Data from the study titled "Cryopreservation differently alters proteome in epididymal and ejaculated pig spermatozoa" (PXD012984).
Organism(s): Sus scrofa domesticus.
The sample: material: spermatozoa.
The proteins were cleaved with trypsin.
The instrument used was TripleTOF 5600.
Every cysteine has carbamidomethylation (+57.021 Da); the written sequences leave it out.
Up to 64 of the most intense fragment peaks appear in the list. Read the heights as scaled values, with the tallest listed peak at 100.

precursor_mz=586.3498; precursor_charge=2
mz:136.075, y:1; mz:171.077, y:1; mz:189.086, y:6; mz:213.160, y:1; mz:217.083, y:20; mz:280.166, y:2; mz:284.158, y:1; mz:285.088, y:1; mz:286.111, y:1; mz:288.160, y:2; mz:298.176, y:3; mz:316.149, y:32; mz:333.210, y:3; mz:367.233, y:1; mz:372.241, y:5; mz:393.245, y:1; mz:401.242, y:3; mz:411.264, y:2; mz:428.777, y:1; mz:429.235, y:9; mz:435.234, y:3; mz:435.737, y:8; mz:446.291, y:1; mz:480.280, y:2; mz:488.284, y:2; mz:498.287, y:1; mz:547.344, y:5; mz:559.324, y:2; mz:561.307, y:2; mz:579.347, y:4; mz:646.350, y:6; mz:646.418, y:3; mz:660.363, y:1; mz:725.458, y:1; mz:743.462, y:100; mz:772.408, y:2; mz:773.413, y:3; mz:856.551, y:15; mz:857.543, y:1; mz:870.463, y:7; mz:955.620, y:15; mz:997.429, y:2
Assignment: SEVIPVTISVK - firm
Modified residues: none; Calculated monoisotopic mass: 1170.6860 Da; Mass error: -0.8 ppm; Intensity explained: 80%; Backbone bonds with an ion: 7 of 10; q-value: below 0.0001; Protein match: Acetyl-CoA acetyltransferase, mitochondrial (ACAT1, A0A4X1UYA3); Taxon: Sus scrofa; Order not fixed by the main ion series: S1-E2, S9-K11
Fragment assignments:
y7: 743.462
b3: 316.149
b2: 217.083
y8: 856.551
y9: 955.620
b4: 429.235
a2: 189.086
y5: 547.344
y7++: 372.241
y3: 333.210
internal PVT: 298.176
a4: 401.242
y6: 646.418
a3: 288.160
internal PVT-H2O: 280.166
internal VI: 213.160
y8++: 428.777
y4: 446.291
y7-H2O: 725.458